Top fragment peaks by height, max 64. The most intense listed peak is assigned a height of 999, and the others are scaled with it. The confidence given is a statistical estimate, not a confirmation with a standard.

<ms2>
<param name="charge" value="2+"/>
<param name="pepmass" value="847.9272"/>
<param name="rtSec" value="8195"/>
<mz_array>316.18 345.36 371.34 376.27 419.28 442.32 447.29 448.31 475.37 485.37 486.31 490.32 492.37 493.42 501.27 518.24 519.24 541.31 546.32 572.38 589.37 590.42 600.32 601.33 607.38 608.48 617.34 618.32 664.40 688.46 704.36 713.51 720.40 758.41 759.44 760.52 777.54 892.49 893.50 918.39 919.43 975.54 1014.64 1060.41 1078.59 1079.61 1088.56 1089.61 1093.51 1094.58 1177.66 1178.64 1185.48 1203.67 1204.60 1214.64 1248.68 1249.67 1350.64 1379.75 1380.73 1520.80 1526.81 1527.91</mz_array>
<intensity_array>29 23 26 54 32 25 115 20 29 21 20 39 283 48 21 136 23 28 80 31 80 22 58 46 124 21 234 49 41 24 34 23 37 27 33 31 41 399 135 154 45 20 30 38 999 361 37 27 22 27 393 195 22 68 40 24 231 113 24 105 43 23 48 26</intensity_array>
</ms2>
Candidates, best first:
* APFMAVWDGLDFGLR (confidence 99%)
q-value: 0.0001
Order not shown by the fragments: A1-P2, G13-L14
Marked peaks: b3 at 316.18 | y3 at 345.36 | a4 at 419.28 | b4 at 447.29 | b4 isotope at 448.31 | y4-NH3 at 475.37 | a5 at 490.32 | y4 at 492.37 | y4 isotope at 493.42 | b5-NH3 at 501.27 | b5 at 518.24 | b5 isotope at 519.24 | y5 at 607.38 | y5 isotope at 608.48 | b6 at 617.34 | b6 isotope at 618.32 | y6 at 720.40 | y7-H2O at 759.44 | y7 at 777.54 | y8 at 892.49 | y8 isotope at 893.50 | b8 at 918.39 | b8 isotope at 919.43 | b9 at 975.54 | y9 at 1078.59 | y9 isotope at 1079.61 | b10 at 1088.56 | b10 isotope at 1089.61 | y10 at 1177.66 | y10 isotope at 1178.64 | b11 at 1203.67 | b11 isotope at 1204.60 | y11 at 1248.68 | y11 isotope at 1249.67 | b12 at 1350.64 | y12 at 1379.75 | y12 isotope at 1380.73 | b14 at 1520.80 | y13 at 1526.81 | y13 isotope at 1527.91

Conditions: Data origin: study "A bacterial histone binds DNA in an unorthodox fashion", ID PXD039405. The sample: organism: Bdellovibrio bacteriovorus; material: cells; extract: sucrose gradient top fraction (soluble cytosolic proteins); method: LTQ Orbitrap Velos, CID, 120 min stepped gradient. Proteolysis: trypsin. Fragmentation type: CID. Expect fragment mass errors of up to 0.5 m/z.